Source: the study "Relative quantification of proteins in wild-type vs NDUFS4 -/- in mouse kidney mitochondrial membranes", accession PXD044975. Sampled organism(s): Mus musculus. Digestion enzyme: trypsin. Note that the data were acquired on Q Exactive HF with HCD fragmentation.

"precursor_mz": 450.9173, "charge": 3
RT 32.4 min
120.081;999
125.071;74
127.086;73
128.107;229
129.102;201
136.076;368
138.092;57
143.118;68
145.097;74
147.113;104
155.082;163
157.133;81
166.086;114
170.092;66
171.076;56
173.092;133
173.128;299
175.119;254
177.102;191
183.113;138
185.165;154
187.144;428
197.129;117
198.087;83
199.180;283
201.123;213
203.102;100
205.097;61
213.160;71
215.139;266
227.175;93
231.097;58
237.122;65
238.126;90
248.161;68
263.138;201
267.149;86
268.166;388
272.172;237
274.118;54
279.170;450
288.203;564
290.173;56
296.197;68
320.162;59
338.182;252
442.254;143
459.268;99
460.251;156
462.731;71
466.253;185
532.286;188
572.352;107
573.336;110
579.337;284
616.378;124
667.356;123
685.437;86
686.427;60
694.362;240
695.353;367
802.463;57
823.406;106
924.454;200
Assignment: VTLITEN(+0.98)LGHPR
P(correct): 0.99
Other contenders: none in contention
Modifications: deamidation on N7
Elemental formula: C59H99N17O19
Theoretical neutral mass: 1349.7303 Da
Intensity explained: 21%
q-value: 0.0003
Neutral mass: 1349.730 Da
Order not shown by the fragments: V1-T2, G9-H10
Identified fragments: 175.12 y1 | 272.17 y2 | 466.25 y4 | 579.34 y5 | 290.17 y5++ | 694.36 y6 | 823.41 y7 | 924.45 y8 | 462.73 y8++ | 201.12 b2 | 183.11 b2-H2O | 296.20 b3-H2O | 173.13 a2